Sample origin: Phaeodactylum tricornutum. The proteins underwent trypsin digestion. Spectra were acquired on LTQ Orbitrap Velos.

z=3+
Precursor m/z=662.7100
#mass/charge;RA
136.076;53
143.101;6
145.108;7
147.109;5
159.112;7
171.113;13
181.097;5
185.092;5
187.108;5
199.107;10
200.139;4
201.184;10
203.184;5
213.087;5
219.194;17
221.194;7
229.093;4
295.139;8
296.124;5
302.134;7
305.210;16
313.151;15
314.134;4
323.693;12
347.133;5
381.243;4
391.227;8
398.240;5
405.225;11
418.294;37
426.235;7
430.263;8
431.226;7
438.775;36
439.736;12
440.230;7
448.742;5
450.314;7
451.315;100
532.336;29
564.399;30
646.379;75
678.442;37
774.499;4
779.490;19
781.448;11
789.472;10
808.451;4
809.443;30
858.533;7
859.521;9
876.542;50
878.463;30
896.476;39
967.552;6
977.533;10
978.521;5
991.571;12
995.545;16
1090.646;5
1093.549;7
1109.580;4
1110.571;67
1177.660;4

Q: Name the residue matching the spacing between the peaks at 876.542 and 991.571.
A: The gap amounts to 115.029; the matching residue is aspartate (D) at residue mass 115.027.

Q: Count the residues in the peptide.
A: It has 12 residues.

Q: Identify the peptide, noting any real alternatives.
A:
* [iTRAQ8plex]-LNNYSVDPTNIK[iTRAQ8plex] (prob. 99%)

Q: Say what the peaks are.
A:
mz,ion
136.076,Y immonium
159.112,internal SV-CO
171.113,internal PT-CO
181.097,internal PT-H2O
185.092,internal DP-CO
187.108,internal SV
199.107,internal PT
213.087,internal DP
229.093,internal NN
295.139,internal PTN-H2O
296.124,internal DPT-H2O
302.134,internal SVD
305.210,intact tag
313.151,internal PTN
314.134,internal DPT
381.243,y4-H2O++
418.294,b1
426.235,internal PTNI
430.263,y5-NH3++
438.775,y5++
451.315,y1
532.336,b2
564.399,y2
646.379,b3
678.442,y3
779.490,y4
781.448,a4
809.443,b4
858.533,y5-H2O
859.521,y5-NH3
876.542,y5
878.463,b5-H2O
896.476,b5
967.552,a6
977.533,b6-H2O
978.521,b6-NH3
991.571,y6
995.545,b6
1090.646,y7
1093.549,b7-NH3
1110.571,b7
1177.660,y8

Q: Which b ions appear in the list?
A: b1, b2, b3, b4, b5, b6 and b7.

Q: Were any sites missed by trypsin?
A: There are none.